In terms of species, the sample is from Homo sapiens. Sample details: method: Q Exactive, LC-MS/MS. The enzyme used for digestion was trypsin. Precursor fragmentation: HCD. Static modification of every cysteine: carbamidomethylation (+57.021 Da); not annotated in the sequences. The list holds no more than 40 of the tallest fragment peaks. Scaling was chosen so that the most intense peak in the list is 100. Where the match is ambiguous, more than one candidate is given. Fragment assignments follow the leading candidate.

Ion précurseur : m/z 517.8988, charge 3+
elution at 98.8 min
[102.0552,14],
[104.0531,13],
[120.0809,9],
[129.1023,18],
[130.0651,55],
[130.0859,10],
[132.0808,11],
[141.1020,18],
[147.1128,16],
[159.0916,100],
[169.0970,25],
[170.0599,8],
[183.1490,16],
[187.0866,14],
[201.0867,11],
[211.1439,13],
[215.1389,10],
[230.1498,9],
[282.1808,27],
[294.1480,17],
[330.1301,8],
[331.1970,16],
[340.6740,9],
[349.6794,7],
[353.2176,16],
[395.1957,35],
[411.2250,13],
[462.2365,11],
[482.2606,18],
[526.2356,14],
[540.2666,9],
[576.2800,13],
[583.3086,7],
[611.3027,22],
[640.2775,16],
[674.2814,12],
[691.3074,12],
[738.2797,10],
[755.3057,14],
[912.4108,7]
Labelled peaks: 102.0552 immonium E, 104.0531 immonium M, 129.1023 y1-H2O+, 130.0859 y1-NH3+, 141.1020 a2+, 147.1128 y1+, 159.0916 immonium W, 169.0970 b2+, 183.1490 internal PL-CO, 201.0867 internal AE, 211.1439 internal PL, 230.1498 y2-CH4SO+, 282.1808 b3+, 294.1480 y2+, 330.1301 internal AEE, 331.1970 y3-CH4SO+, 353.2176 b4+, 395.1957 y3+, 411.2250 internal PLAE, 462.2365 y4-CH4SO+, 482.2606 b5+, 526.2356 y4+, 540.2666 internal PLAEE, 576.2800 y5-CH4SO+, 583.3086 a6+, 611.3027 b6+, 640.2775 y5+, 691.3074 y6-CH4SO+, 738.2797 y6-NH3+, 755.3057 y6+, 912.4108 b8+
Best match: APLAEEWDNMTM[Oxidation]K
Estimated probability: 0.98
Other possibilities: none
Modifications: oxidation on M12; Elemental formula: C66H102N16O23S2; Calculated mass: 1550.6745 Da; Precursor error: +0.0 ppm; Bonds covered: 11 of 12; Taxon: Homo sapiens; Residues whose order the peaks leave open: A1-P2